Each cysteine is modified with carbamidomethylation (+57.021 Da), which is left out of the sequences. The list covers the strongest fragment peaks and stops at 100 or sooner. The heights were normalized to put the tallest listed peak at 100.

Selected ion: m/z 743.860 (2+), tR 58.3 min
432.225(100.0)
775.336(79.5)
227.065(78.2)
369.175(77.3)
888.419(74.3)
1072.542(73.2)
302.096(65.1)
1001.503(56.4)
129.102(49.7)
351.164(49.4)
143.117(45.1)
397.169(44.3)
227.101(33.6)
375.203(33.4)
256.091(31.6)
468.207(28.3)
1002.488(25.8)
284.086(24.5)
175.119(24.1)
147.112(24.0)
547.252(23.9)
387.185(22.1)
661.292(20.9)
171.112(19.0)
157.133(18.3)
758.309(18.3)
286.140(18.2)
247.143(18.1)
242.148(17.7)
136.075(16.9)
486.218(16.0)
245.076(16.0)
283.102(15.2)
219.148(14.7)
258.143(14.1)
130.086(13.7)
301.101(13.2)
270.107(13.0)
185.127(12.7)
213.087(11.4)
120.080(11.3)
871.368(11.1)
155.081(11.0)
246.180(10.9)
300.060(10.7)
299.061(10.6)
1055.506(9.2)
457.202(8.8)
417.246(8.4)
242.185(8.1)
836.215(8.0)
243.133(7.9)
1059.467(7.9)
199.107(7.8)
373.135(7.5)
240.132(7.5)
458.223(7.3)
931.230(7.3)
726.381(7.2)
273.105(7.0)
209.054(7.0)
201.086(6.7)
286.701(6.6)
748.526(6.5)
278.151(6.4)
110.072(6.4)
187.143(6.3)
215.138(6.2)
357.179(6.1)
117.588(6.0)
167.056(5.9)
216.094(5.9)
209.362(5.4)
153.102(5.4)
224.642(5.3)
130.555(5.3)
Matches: {"EDGIALINNDGPMK": "99%"}
Modified residues: none | Backbone bonds with an ion: 12 of 13 | From protein: 2-oxoglutarate:ferredoxin oxidoreductase, gamma subunit (forC, A0A0K2G856) | Organism: Nitrospira moscoviensis | Residues whose order the peaks leave open: E1-D2
Fragment ions: 432.225 is y4; 775.336 is y7; 227.065 is b2-H2O; 888.419 is y8; 1072.542 is y10; 302.096 is b3; 1001.503 is y9; 129.102 is y1-H2O; 143.117 is internal-GI-CO; 397.169 is b4-H2O; 375.203 is y3; 468.207 is b5-H2O; 284.086 is b3-H2O; 147.112 is y1; 547.252 is y5; 661.292 is y6; 171.112 is internal-GI; 157.133 is internal-IA-CO; 758.309 is y7-NH3; 286.140 is internal-DGI; 242.148 is internal-GIA; 486.218 is b5; 245.076 is b2; 130.086 is y1-NH3; 270.107 is internal-DGP; 185.127 is internal-IA; 155.081 is internal-GP; 457.202 is internal-INND; 458.223 is a5; 278.151 is y2

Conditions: Sample source (organism): Nitrospira moscoviensis. Sample conditions: run type: fraction series; strain: M-1; genome: NZ_CP011801.1; material: cells; medium: NOB mineral salts medium with nitrite; setting: membrane bioreactor, steady state; extract: soluble protein fraction, high pH reversed-phase fractionated; fraction: high pH fraction 3. Digestion was done with trypsin. Measured on Q Exactive.